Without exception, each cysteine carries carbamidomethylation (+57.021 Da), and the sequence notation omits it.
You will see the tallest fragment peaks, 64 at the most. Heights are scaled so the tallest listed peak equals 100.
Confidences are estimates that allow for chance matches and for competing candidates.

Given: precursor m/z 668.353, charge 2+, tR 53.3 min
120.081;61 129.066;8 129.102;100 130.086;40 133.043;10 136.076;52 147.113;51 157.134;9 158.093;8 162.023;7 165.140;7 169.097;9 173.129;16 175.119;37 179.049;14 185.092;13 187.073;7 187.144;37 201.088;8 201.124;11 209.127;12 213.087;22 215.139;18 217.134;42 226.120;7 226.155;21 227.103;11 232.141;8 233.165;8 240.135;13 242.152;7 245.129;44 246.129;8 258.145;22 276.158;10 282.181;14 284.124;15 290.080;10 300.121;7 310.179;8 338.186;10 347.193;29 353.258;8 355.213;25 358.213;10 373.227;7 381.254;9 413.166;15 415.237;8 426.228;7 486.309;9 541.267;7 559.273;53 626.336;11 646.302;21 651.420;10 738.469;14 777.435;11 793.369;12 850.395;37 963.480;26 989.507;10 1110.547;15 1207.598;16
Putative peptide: KPFLGFSPDAEK
How sure: 0.99
Other contenders: -
Molecular formula: C63H94N14O18
Theoretical neutral mass: 1334.6871 Da
Matched intensity: 66%
Backbone bonds with an ion: 10 of 11
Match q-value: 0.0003
Protein match: Sigma-54 dependent transcriptional regulator, putative (TDE_2079, Q73KY8)
Protein positions: 390-401
Order not fixed by the main ion series: P8-D9
Ion assignments:
- y1, 147.113
- y2, 276.158
- y3, 347.193
- y5, 559.273
- y6, 646.302
- y7, 793.369
- y8, 850.395
- y9, 963.480
- y10, 1110.547
- y11, 1207.598
- b2, 226.155
- b3, 373.227
- b4, 486.309
- b7, 777.435
- b9, 989.507
- y1-H2O, 129.102
- y1-NH3, 130.086
- y2-H2O, 258.145
- y5-H2O, 541.267
- b2-NH3, 209.127
- b3-H2O, 355.213
- internal SP, 185.092
- internal DA, 187.073
- internal AE, 201.088
- internal PD, 213.087
- internal PF-CO, 217.134
- internal PF, 245.129
- internal PDA, 284.124
- internal SPD, 300.121
- internal PFL, 358.213
- internal PDAE, 413.166
- internal PFLG, 415.237
- imm(F), 120.081

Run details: The sample derives from Treponema denticola ATCC 35405. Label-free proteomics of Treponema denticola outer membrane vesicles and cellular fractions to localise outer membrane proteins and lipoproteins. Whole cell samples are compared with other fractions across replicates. Conditions of this sample: strain: ATCC 35405. The digesting enzyme was trypsin. Acquired on Q Exactive with HCD.